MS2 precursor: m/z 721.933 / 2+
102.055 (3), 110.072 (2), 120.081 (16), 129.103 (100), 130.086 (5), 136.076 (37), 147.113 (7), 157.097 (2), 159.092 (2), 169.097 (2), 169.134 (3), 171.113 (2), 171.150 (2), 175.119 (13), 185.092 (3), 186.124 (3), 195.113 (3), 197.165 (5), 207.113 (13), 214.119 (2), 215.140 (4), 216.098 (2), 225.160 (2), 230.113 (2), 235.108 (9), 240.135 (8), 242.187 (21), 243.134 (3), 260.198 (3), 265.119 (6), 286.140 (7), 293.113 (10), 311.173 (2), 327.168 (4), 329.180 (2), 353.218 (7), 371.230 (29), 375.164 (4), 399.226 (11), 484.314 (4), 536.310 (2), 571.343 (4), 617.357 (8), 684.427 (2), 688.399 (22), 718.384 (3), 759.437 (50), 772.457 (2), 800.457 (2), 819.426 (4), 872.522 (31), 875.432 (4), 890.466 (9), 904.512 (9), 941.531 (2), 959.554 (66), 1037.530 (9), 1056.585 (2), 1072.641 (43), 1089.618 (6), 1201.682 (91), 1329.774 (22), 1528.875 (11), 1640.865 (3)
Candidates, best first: {"LKELSLAATLVER": "secure"}
Molecular formula: C64H115N17O20
Share of listed intensity explained: 55%
From protein: Acetyl-CoA carboxylase, putative (Tb08.10K10.720, Q57YR7)
Position in protein: 2060-2072
Observed mass: 1441.851 Da
Stretches of unproven order: T9-E12
Fragment matches: 102.055 [Imm-E] | 175.119 [y1+] | 215.140 [int TL] | 225.160 [b2-NH3+] | 242.187 [b2+] | 243.134 [int EL] | 353.218 [b3-H2O+] | 371.230 [b3+] | 484.314 [b4+] | 571.343 [b5+] | 617.357 [y5+] | 684.427 [b6+] | 688.399 [y6+] | 759.437 [y7+] | 872.522 [y8+] | 959.554 [y9+] | 1072.641 [y10+] | 1201.682 [y11+] | 1329.774 [y12+]

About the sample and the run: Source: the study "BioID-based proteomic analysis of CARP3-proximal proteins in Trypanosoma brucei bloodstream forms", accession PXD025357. Sample from Trypanosoma brucei. Recorded for this sample: material: cells; time: bloodstream form. The enzyme used for digestion was trypsin. Which instrument? Q Exactive. The software merged each recognised isotope cluster into one peak at charge 1.